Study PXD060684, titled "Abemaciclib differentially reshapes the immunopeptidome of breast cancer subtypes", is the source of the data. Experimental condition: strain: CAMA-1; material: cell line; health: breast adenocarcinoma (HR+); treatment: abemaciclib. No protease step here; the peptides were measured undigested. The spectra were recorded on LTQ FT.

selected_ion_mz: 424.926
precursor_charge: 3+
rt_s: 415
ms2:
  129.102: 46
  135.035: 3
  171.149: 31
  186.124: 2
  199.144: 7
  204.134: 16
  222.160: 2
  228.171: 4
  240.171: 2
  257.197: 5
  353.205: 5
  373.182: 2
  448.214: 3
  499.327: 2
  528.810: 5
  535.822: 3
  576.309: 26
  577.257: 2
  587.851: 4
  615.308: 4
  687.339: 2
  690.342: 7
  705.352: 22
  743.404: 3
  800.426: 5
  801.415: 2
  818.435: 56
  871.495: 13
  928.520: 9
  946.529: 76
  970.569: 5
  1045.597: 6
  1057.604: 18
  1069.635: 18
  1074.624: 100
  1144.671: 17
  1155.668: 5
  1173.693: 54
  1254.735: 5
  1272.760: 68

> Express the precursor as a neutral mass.
1271.756 Da, where the mass equals 3 times (m/z − 1.00728).

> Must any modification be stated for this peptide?
No modifications to list.

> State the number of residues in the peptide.
The peptide has 11 residues.

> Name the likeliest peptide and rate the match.
VVKKIETRDGK
Chance of being right: 0.99

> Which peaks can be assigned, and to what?
204.13 = y2; 576.31 = y5; 705.35 = y6; 818.44 = y7; 946.53 = y8; 1074.62 = y9; 1173.69 = y10; 199.14 = b2; 228.17 = b4 2+; 1069.64 = b9; 129.10 = y1-H2O; 186.12 = y2-H2O; 687.34 = y6-H2O; 800.43 = y7-H2O; 801.42 = y7-NH3; 928.52 = y8-H2O; 1057.60 = y9-NH3; 528.81 = y9-H2O 2+; 171.15 = a2; 1272.76 = parent; 257.20 = KK internal; 373.18 = TRD internal; 499.33 = KKIE internal

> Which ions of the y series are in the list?
y2, y5, y6, y7, y8, y9 and y10.